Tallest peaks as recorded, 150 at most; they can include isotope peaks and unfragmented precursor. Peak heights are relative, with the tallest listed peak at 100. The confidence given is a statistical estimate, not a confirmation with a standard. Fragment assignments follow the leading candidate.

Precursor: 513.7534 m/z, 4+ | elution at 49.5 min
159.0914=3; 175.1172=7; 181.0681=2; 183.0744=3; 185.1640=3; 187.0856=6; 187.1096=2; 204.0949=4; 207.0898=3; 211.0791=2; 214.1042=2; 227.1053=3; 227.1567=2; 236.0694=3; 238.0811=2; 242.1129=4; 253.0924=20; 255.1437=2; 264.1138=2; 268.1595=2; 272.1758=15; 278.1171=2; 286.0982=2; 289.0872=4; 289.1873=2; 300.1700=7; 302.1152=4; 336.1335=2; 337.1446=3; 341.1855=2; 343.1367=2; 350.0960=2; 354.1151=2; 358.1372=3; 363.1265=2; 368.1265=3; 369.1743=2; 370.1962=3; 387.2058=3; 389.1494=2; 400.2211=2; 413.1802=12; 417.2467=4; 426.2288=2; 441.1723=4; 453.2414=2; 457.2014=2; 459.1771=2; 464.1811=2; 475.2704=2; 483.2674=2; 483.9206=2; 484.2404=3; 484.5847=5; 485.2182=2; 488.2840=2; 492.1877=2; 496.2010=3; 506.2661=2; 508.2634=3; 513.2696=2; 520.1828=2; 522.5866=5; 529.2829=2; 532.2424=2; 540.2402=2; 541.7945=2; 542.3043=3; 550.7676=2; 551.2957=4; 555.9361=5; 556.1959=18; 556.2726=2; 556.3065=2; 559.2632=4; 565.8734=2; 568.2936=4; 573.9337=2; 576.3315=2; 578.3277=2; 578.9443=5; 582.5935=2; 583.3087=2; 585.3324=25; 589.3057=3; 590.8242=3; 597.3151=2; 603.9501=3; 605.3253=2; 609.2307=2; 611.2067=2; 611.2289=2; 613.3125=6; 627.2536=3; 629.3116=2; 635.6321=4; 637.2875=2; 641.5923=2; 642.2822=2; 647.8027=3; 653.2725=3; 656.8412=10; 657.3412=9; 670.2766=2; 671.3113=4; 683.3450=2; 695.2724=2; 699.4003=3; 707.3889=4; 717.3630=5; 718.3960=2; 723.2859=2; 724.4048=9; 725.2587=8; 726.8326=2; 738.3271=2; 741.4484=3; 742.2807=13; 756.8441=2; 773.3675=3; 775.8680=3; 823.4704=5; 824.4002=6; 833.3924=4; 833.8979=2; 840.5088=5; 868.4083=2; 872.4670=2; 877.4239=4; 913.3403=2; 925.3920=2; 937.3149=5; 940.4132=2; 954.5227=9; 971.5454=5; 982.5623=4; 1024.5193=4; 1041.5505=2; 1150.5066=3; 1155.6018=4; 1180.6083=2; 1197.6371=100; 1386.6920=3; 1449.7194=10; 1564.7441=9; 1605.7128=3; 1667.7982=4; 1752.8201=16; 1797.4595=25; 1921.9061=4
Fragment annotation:
* 175.12 = y1
* 417.25 = y3
* 488.28 = y4
* 585.33 = y5
* 741.45 = y6
* 840.51 = y7
* 971.55 = y8
* 1197.64 = y10
* 656.84 = y11 2+
* 1449.72 = y12
* 483.92 = y12 3+
* 833.39 = y14 2+
* 555.94 = y14 3+
* 1752.82 = y15
* 300.17 = b2
* 387.21 = b3
* 1564.74 = b13
* 400.22 = y3-NH3
* 724.40 = y6-NH3
* 823.47 = y7-NH3
* 954.52 = y8-NH3
* 541.79 = y9-H2O 2+
* 1180.61 = y10-NH3
* 824.40 = y14-H2O 2+
* 868.41 = y15-NH3 2+
* 1921.91 = y16-NH3
* 272.18 = a2
* 253.09 = int. DH
* 441.17 = int. STDH
* 613.31 = int. PEMVR
* 159.09 = imm(W)
* 556.27 = y14 3+ iso1
* 657.34 = y11 2+ iso1
* 833.90 = y14 2+ iso1
First choice: LWSTDHDPEMVRPALER
Reliability: almost certain
Modifications: none
Protein's organism: Rattus norvegicus
Order taken from the database: L1-W2, T4-D5, P8-E9, L15-E16

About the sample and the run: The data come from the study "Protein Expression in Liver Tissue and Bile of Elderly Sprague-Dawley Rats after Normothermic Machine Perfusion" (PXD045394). The material is from Rattus norvegicus. Sample conditions: strain: Sprague-Dawley; material: liver tissue. The digest was prepared with trypsin. Spectrometer: impact II.